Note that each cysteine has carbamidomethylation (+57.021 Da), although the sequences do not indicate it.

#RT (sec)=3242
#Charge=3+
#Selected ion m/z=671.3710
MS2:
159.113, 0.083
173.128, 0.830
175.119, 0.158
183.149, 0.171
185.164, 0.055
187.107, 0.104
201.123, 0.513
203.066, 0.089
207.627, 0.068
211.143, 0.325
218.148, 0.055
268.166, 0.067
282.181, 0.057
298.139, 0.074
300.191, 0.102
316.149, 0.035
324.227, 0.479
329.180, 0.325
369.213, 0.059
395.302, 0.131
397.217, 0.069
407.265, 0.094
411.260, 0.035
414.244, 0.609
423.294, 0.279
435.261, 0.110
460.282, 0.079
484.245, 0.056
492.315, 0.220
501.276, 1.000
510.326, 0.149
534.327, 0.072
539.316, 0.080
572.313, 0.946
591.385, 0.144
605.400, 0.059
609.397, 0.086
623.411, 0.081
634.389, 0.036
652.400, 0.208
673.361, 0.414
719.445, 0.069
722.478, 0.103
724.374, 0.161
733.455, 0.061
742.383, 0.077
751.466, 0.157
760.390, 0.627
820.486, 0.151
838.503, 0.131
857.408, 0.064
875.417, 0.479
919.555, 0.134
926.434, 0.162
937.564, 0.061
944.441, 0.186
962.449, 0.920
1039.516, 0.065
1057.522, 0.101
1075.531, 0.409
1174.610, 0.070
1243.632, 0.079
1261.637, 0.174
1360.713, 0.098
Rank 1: SLQPLLVSVLSDSTASPAAR, probability 99%
Modifications: none
Chemical formula: C87H150N24O30
Theoretical neutral mass: 2011.0950 Da
Precursor mass error: -1.9 ppm
Protein match: Interferon-related developmental regulator 2 (IFRD2, Q12894)
Protein positions: 161-180
Observed mass: 2011.091 Da
Explained peaks: y1 +R (175.119), y4 +PAA (414.244), y4^2 (207.627), y5 +S (501.276), y6 +A (572.313), y7 +T (673.361), y8 +S (760.390), y9 +D (875.417), y10 +S (962.449), y11 +L (1075.531), y12 +V (1174.610), y13 +S (1261.637), y14 +V (1360.713), b2 +SL (201.123), b3 +Q (329.180), b5 +PL (539.316), b6 +L (652.400), b7 +V (751.466), b8 +S (838.503), b9 +V (937.564), y4-NH3 (397.217), y5-NH3 (484.245), y8-H2O (742.383), y9-H2O (857.408), y10-H2O (944.441), y11-H2O (1057.522), y13-H2O (1243.632), b6-H2O (634.389), b7-H2O (733.455), b8-H2O (820.486), b9-H2O (919.555), a2 (173.128), internal VS-CO (159.113), internal PL-CO (183.149), internal VS (187.107), internal SD (203.066), internal PL (211.143), internal LVS-H2O (282.181), internal LSD-H2O (298.139), internal LVS (300.191), internal LSD (316.149), internal PLL (324.227), internal PLLV (423.294), internal PLLVS (510.326), internal PLLVSV (609.397)

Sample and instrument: Sample origin: Homo sapiens. Ion dissociation was performed by HCD.